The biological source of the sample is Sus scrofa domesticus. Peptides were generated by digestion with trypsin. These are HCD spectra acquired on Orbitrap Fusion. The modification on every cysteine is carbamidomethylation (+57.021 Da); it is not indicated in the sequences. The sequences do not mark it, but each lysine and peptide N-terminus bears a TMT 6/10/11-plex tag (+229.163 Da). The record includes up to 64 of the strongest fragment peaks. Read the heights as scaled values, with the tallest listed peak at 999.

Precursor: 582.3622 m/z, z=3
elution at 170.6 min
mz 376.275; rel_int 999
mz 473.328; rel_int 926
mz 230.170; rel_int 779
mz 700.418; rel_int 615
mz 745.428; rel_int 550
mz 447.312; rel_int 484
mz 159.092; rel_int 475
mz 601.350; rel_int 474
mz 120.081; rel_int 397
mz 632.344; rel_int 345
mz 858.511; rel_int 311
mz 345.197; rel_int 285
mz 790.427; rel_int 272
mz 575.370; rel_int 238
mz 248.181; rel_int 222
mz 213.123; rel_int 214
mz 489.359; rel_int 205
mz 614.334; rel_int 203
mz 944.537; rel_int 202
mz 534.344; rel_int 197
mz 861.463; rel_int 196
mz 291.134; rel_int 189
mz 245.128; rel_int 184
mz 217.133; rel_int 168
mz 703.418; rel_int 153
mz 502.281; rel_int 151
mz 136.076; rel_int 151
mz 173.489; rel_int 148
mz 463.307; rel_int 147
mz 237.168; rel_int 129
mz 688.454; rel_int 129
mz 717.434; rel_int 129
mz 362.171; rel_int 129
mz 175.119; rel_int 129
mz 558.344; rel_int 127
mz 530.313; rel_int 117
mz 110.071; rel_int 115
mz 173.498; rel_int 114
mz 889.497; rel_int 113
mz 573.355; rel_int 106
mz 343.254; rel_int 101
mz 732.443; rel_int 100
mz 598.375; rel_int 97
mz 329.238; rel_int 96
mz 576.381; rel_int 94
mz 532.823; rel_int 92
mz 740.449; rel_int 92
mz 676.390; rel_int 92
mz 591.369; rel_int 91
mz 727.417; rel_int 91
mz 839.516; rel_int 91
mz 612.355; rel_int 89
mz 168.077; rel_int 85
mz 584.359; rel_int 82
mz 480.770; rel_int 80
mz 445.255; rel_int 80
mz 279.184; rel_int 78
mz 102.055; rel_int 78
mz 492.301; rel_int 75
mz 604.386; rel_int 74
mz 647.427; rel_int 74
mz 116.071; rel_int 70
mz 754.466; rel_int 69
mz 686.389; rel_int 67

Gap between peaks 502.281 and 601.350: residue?
The peaks are 99.069 apart, matching valine (V) with residue mass 99.068.

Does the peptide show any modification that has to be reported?
No, none to report.

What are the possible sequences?
QSGVVPFILQAK
Est. probability: 0.99

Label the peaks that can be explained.
120.08: F immonium; 230.17: whole tag; 376.28: y1; 445.26: b2; 447.31: y2; 502.28: b3; 558.34: y3-NH3; 573.36: a4; 575.37: y3; 601.35: b4; 688.45: y4; 700.42: b5; 944.54: b7

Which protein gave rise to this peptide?
Collagen alpha-3(VI) chain (COL6A3, A0A8D0XST9), residues 964 to 975 (not unique: other genes encoding it, 97).